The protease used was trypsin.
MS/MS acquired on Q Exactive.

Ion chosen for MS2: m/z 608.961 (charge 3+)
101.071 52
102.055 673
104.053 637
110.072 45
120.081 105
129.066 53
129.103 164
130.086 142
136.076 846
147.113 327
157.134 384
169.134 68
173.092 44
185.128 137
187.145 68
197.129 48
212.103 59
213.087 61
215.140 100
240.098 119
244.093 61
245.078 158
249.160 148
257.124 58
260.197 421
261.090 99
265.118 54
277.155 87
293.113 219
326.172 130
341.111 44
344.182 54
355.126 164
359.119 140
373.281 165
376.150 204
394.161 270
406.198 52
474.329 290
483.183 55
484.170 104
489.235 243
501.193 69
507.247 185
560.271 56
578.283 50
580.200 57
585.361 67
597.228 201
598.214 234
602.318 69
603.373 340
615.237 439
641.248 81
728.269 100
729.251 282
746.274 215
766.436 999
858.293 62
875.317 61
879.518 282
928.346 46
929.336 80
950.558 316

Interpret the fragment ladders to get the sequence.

Precursor m/z 608.961 at 3+ works out to 1823.861 Da neutral mass.

The y ladder begins at 19.018 (water plus a proton) and is read from the C-terminus:
y1 147.113: +128.095 = K
y2 260.197: +113.084 = L/I
y3 373.281: +113.084 = L/I
y4 474.329: +101.048 = T
y5 603.373: +129.044 = E
y6 766.436: +163.063 = Y
y7 879.518: +113.082 = L/I
y8 950.558: +71.040 = A
MH+ exceeds the last y ion by 874.31, corresponding to an unread stretch

The b ladder begins at 1.007 (a proton) and is read from the N-terminus:
b2 257.124: +256.117 = a mass that would fit Q + Q
b4 501.193: +244.069 = possibly D + E, or M(+15.99) + P (order not shown)
b5 615.237: +114.044 = N
b6 746.274: +131.037 = M
b7 875.317: +129.043 = E

Reading, N- to C-terminus: [gap 256.117][gap 244.069]NMEALYETLLK (unresolved stretches are given as masses). Each L may be isoleucine.

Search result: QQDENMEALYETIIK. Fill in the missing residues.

The gap of 256.117 is QQ, calculated 256.117.
The gap of 244.069 is DE, calculated 244.070.
Total: 1823.861 Da calculated, 1823.861 Da from the precursor.

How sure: 0.99
Fragment annotation:
a1	101.071
E immonium	102.055
M immonium	104.053
y1-H2O	129.103
y1-NH3	130.086
Y immonium	136.076
y1	147.113
internal AL-CO	157.134
internal AL	185.128
y3²⁺	187.145
internal TI-H2O	197.129
internal TI	215.140
b2-NH3	240.098
internal QD	244.093
internal DE	245.078
internal LY-CO	249.160
b2	257.124
y2	260.197
internal ME	261.090
internal YE-CO	265.118
internal LY	277.155
internal YE	293.113
internal ETI-H2O	326.172
internal DEN-H2O	341.111
internal ETI	344.182
b3-NH3	355.126
internal DEN	359.119
y3	373.281
internal YET-H2O	376.150
internal YET	394.161
internal LYE	406.198
y4	474.329
b4-H2O	483.183
b4-NH3	484.170
b4	501.193
internal LYET	507.247
y5-H2O	585.361
b5-H2O	597.228
b5-NH3	598.214
y5	603.373
b5	615.237
b6-H2O	728.269
b6-NH3	729.251
b6	746.274
y6	766.436
b7-NH3	858.293
b7	875.317
y7	879.518
b8-H2O	928.346
b8-NH3	929.336
y8	950.558